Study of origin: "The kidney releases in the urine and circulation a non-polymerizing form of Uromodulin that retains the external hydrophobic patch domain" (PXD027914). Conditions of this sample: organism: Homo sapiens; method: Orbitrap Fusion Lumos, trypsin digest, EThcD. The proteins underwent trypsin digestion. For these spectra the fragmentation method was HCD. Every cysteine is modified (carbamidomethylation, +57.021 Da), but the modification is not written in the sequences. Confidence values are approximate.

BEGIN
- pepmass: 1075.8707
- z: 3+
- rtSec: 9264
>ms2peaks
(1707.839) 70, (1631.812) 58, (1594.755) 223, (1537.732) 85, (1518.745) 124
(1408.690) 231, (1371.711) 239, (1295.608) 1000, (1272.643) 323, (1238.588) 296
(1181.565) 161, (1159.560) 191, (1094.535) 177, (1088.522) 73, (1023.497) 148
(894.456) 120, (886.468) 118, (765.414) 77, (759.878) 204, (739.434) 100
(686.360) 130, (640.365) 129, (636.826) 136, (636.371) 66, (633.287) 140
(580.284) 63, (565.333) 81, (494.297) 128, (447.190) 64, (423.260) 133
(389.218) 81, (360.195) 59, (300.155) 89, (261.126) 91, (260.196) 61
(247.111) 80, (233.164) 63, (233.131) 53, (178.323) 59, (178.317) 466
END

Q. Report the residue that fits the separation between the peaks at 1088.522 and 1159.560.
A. Delta = 71.038; match: alanine (A) (residue mass 71.037).

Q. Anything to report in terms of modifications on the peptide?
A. Yes, this peptide carries oxidation on M13.

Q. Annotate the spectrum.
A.
233.13 → internal-M[Oxidation]I-CO
233.16 → a2
247.11 → internal-VM[Oxidation]
260.20 → y2
261.13 → internal-M[Oxidation]I
300.16 → internal-IGE
360.20 → internal-IVM[Oxidation]
389.22 → b3
423.26 → y3
447.19 → internal-M[Oxidation]IGE
494.30 → y4
565.33 → y5
580.28 → b10++
633.29 → b5
636.37 → y6
636.83 → b11++
640.37 → internal-PKTEAI
686.36 → b12++
759.88 → b13++
765.41 → y7
894.46 → y8
1023.50 → y9
1088.52 → b9
1094.54 → y10
1159.56 → b10
1181.57 → y11
1238.59 → y12
1272.64 → b11
1295.61 → y13
1371.71 → b12
1408.69 → y14
1518.75 → b13
1537.73 → y15
1594.76 → y16
1707.84 → y17

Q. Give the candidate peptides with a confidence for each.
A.
1. LFQEDPKTEAIVM[Oxidation]IGEIGGSAEEEAAAYIK: very strong, 99%

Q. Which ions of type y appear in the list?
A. y2, y3, y4, y5, y6, y7, y8, y9, y10, y11, y12, y13, y14, y15, y16 and y17.

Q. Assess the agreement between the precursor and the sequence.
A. The calculated value is m/z 1075.8672, and the resulting error is +3.2 ppm.

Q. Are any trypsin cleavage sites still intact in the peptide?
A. The chain stayed uncut after K7, which makes 1.

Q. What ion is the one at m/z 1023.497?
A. What appears at m/z 1023.497 is y9, namely the last 9 residues (EEEAAAYIK), charge 1+.